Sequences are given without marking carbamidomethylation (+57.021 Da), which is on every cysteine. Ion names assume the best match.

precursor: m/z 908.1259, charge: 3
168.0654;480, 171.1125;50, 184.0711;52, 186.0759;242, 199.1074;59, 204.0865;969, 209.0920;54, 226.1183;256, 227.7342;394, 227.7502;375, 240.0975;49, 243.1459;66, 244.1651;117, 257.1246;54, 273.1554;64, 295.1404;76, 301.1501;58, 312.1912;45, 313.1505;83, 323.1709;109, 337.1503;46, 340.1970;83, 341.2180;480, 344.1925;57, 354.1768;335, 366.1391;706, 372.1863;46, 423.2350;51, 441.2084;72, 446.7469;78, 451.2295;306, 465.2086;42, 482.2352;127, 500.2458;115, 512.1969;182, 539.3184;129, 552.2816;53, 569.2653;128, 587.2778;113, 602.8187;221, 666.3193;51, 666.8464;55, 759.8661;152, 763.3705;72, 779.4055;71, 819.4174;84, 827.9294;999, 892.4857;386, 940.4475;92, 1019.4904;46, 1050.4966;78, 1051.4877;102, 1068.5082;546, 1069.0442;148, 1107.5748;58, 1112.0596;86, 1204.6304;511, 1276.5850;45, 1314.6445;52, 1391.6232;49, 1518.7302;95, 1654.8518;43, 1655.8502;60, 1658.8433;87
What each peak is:
244.1651 y2
341.2180 y3
171.1125 y3^2
539.3184 y5
892.4857 y8
446.7469 y8^2
1107.5748 y10
1204.6304 y11
602.8187 y11^2
666.8464 y12^2
779.4055 y14^2
1654.8518 y15
827.9294 y15^2
1112.0596 y20^2
301.1501 b4
372.1863 b5
500.2458 b6
587.2778 b7
940.4475 b10
1068.5082 b11
1518.7302 b15
819.4174 y15-NH3^2
184.0711 b3-H2O
354.1768 b5-H2O
482.2352 b6-H2O
569.2653 b7-H2O
666.3193 b8-H2O
1050.4966 b11-H2O
1051.4877 b11-NH3
273.1554 a4
344.1925 a5
199.1074 PT internal
226.1183 PQ internal
257.1246 QQ internal
295.1404 QSP-H2O internal
313.1505 QSP internal
323.1709 QPP internal
441.2084 QSPQ internal
451.2295 QQPP internal
1655.8502 y15 iso1
Matches:
1. GSGVAQSPQQQPPQQPSQPQQPTPPK (prob. 99%)
PTMs: none; Theoretical neutral mass: 2721.3471 Da; Share of listed intensity explained: 59%; Bonds covered: 14 of 25; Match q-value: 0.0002; Neutral mass: 2721.356 Da

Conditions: Cleaved with trypsin. The experiment used HCD for fragmentation.